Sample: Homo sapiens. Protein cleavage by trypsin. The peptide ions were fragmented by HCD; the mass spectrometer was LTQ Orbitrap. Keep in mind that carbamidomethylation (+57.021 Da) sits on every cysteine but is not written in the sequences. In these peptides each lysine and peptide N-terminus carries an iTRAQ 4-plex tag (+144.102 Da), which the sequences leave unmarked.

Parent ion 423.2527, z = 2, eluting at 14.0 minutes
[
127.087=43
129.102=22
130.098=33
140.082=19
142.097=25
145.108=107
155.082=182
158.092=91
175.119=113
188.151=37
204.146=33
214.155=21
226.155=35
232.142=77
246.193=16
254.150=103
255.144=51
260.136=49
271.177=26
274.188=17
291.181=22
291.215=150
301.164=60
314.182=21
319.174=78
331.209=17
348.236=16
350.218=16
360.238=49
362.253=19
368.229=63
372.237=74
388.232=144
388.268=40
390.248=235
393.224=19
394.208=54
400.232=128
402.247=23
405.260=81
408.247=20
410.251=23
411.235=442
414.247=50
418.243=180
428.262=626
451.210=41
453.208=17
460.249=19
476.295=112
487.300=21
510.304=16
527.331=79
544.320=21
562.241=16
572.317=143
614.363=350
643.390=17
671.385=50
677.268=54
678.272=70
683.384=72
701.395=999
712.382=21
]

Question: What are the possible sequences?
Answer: SSVPGVR
Estimated confidence: confident

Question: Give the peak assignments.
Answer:
| m/z | ion |
|---|---|
| 428.262 | y4 |
| 411.235 | y4-NH3 |
| 614.363 | y6 |
| 390.248 | a3 |
| 155.082 | int(PG) |
| 418.243 | b3 |
| 572.317 | b5 |
| 400.232 | b3-H2O |
| 175.119 | y1 |
| 145.108 | whole tag |
| 254.150 | int(VPG) |
| 158.092 | y1-NH3 |
| 527.331 | y5 |
| 319.174 | b2 |
| 232.142 | b1 |
| 301.164 | b2-H2O |
| 671.385 | b6 |
| 414.247 | p-H2O^2 |
| 127.087 | int(PG-CO) |
| 204.146 | a1 |
| 410.251 | y4-H2O |
| 291.181 | a2 |
| 544.320 | a5 |
| 314.182 | y3-NH3 |
| 643.390 | a6 |
| 331.209 | y3 |
| 274.188 | y2 |
| 510.304 | y5-NH3 |